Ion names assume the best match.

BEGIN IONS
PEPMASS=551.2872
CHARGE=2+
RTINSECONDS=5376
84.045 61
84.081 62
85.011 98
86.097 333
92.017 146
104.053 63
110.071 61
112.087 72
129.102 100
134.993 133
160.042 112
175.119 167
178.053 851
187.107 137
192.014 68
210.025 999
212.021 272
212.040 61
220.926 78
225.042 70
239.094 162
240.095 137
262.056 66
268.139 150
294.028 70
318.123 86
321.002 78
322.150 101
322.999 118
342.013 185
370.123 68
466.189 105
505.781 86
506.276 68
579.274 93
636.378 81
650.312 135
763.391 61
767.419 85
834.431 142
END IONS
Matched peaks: 175.119 y1 +R | 466.189 y3 +MC[Carbamidomethyl] | 579.274 y4 +I | 650.312 y5 +A | 763.391 y6 +L | 834.431 y7 +A | 268.139 b2 +[Gln->pyro-Glu]-QR | 636.378 b6 | 767.419 b7 +M | 318.123 y2-NH3 | 322.150 b3-NH3 | 506.276 b5-NH3 | 84.045 a1 | 86.097 imm. L/I | 104.053 imm. M | 112.087 imm. R-NH3
Ranking:
1. [Gln->pyro-Glu]-QRALAIMC[Carbamidomethyl]R | confident, 99%
Modifications: cyclisation to pyroglutamate on the N-terminus and carbamidomethylation on C8; Molecular formula: C45H80N16O12S2; Calculated mass: 1100.5583 Da; Precursor mass error: +1.4 ppm; Bond coverage: 7 of 8; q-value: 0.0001; Measured neutral mass: 1100.560 Da; Order not fixed by the main ion series: Q1-R2

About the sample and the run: The study covers Homo sapiens and Mus musculus. Proteolysis: trypsin. Note that the instrument was Q Exactive.